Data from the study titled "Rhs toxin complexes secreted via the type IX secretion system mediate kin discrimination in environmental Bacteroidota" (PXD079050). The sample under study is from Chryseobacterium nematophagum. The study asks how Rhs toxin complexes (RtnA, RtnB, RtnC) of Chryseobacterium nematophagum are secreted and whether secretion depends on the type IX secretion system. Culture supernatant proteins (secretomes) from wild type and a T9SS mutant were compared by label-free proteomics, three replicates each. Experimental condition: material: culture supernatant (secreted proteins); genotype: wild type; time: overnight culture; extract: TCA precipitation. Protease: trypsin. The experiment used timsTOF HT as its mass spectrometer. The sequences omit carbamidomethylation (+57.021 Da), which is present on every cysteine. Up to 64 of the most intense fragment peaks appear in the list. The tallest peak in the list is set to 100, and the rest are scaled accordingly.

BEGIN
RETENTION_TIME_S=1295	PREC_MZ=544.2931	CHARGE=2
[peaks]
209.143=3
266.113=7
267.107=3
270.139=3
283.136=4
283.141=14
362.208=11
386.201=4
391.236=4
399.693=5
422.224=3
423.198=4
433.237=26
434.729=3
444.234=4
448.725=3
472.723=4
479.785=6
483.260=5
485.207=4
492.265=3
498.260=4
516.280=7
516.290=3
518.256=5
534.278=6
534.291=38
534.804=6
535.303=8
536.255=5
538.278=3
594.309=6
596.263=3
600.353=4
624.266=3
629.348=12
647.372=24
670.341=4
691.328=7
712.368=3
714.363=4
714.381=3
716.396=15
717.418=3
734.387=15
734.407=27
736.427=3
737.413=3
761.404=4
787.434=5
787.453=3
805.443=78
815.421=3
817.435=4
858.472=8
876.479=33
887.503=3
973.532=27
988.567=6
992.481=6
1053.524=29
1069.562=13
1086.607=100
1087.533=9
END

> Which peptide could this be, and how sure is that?
NPAASITASQK
Conf.: 0.99
Runners-up: none

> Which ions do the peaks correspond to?
b3-NH3 at 266.11, b3 at 283.14, y3 at 362.21, b5-H2O at 423.20, y4 at 433.24, y5-H2O at 516.28, y5 at 534.29, y6 at 647.37, y7-H2O at 716.40, y7 at 734.41, y8-H2O at 787.43, y8 at 805.44, y9-H2O at 858.47, y9 at 876.48, y10 at 973.53

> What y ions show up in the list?
y3, y4, y5, y6, y7, y8, y9 and y10.

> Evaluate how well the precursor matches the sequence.
Calculation gives m/z 544.2907, hence an error of +4.3 ppm.